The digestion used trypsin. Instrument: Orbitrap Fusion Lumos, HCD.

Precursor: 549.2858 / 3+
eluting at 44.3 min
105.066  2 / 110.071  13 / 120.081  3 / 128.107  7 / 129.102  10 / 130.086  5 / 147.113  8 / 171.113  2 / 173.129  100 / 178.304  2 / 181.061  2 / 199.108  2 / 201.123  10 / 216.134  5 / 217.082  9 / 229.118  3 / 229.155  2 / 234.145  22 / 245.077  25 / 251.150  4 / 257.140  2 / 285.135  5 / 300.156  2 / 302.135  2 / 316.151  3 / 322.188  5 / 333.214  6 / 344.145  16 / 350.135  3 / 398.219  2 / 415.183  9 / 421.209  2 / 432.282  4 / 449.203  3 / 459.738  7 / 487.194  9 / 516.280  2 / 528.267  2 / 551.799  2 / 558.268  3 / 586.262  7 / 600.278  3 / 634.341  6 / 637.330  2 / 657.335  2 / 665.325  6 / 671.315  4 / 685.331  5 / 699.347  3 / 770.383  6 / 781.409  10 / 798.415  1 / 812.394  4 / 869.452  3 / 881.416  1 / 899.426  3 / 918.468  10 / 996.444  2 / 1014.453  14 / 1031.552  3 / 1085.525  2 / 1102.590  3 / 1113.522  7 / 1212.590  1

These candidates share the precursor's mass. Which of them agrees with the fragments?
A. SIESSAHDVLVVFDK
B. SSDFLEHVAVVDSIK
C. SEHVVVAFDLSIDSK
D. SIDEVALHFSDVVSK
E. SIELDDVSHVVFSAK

D, peptide SIDEVALHFSDVVSK. Ion types: b and y; matched: 2 for A, 2 for B, 4 for C, 14 for D and 4 for E.

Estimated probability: 99%
Marked peaks:
ion	m/z
a2	173.129
internal DE	245.077
y2	234.145
internal DEV	344.145
imm. H	110.071
y7	781.409
y8	918.468
y1-H2O	129.102
b2	201.123
internal DEVA	415.183
internal HFSD	487.194
internal DE-CO	217.082
y1	147.113
y8++	459.738
y6	634.341
y3	333.214
internal HF	285.135
y2-H2O	216.134
y1-NH3	130.086
internal ALH	322.188
internal LH	251.150
y4	432.282
imm. F	120.081
y9	1031.552
b3	316.151
internal FSD	350.135
y10	1102.590
internal FSDV	449.203
internal ID	229.118
internal SDV	302.135
internal HF-CO	257.140
internal VA	171.113
y10++	551.799
internal EVA	300.156
internal LHF	398.219
y9++	516.280